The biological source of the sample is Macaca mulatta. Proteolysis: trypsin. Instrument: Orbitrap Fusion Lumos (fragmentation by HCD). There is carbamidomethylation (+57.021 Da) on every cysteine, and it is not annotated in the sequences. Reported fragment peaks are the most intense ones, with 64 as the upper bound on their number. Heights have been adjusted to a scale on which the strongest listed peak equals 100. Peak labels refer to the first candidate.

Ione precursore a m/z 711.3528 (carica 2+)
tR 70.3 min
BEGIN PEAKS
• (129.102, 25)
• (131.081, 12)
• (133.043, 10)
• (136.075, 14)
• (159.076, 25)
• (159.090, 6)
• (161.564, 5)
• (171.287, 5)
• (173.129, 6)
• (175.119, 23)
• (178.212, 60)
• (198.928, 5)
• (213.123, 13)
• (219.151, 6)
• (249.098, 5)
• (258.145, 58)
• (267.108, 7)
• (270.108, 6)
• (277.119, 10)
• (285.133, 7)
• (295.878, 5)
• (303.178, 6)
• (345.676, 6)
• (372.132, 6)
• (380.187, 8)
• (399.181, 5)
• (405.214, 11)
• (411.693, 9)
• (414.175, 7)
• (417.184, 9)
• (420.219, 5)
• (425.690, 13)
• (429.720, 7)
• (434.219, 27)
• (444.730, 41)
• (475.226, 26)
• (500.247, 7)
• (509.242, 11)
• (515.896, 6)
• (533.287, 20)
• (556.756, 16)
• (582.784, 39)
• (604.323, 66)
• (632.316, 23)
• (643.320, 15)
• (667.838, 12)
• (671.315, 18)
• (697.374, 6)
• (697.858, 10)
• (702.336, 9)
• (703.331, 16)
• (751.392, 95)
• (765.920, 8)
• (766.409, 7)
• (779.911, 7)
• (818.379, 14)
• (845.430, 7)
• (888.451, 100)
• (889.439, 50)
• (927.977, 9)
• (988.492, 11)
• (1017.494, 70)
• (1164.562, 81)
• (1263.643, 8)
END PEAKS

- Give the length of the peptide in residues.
  Its length is 12 residues.

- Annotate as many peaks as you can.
  m/z 131.081: a2+
m/z 159.076: b2+
m/z 175.119: y1+
m/z 249.098: int(EH-H2O)
m/z 258.145: b3+
m/z 267.108: int(EH)
m/z 277.119: int(FE)
m/z 285.133: int(HF)
m/z 303.178: y2+
m/z 405.214: b4+
m/z 414.175: int(FEH)
m/z 434.219: y3+
m/z 444.730: y7++
m/z 500.247: y8-H2O++
m/z 533.287: y4+
m/z 582.784: y9++
m/z 604.323: y5+
m/z 632.316: y10++
m/z 643.320: a6+
m/z 667.838: y11++
m/z 671.315: b6+
m/z 751.392: y6+
m/z 818.379: b7+
m/z 888.451: y7+
m/z 988.492: b9+
m/z 1017.494: y8+
m/z 1164.562: y9+
m/z 1263.643: y10+

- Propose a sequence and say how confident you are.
  SAVFEHFAVMQR, probability 0.99

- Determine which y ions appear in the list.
  y1, y2, y3, y4, y5, y6, y7, y8, y9, y10 and y11.